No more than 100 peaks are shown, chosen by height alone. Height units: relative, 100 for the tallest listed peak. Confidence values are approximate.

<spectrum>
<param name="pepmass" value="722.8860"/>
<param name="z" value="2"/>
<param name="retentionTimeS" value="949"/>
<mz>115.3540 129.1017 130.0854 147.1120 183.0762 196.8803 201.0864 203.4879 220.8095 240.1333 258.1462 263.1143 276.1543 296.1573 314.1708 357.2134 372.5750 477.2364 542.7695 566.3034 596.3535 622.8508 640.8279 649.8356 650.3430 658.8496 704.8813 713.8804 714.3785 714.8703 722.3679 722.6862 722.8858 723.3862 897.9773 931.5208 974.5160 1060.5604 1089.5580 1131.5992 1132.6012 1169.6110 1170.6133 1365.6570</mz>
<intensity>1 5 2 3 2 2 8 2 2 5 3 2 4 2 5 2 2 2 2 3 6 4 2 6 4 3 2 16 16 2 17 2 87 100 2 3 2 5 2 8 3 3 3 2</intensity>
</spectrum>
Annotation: 147.1120: y1 +K; 276.1543: y2 +E; 931.5208: y7; 1060.5604: y8 +E; 1131.5992: y9 +A; 566.3034: y9^2; 622.8508: y10^2 +I; 201.0864: b2 +EA; 314.1708: b3 +I; 1169.6110: b10; 649.8356: b11^2 +E; 129.1017: y1-18; 130.0854: y1-17; 258.1462: y2-18; 183.0762: b2-18; 296.1573: b3-18; 640.8279: b11-18^2; 713.8804: precursor-18^2; 714.3785: precursor-17^2; 722.8858: precursor^2; 650.3430: b11^2 isotope; 723.3862: precursor^2 isotope; 1132.6012: y9 isotope; 1170.6133: b10 isotope
Ranked matches:
#1 EAIAELEREKEK, probability 99%
PTMs: none
Formula: C61H105N17O23
Calculated mass: 1443.7569 Da
Mass error: +0.4 ppm
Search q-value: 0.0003
Protein: Plectin (PLEC, Q15149)
Species: Homo sapiens

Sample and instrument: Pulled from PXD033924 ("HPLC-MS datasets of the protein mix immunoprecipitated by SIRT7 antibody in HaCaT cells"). Species of origin: Homo sapiens. The proteins were cleaved with trypsin. Acquisition: HCD on Orbitrap Fusion.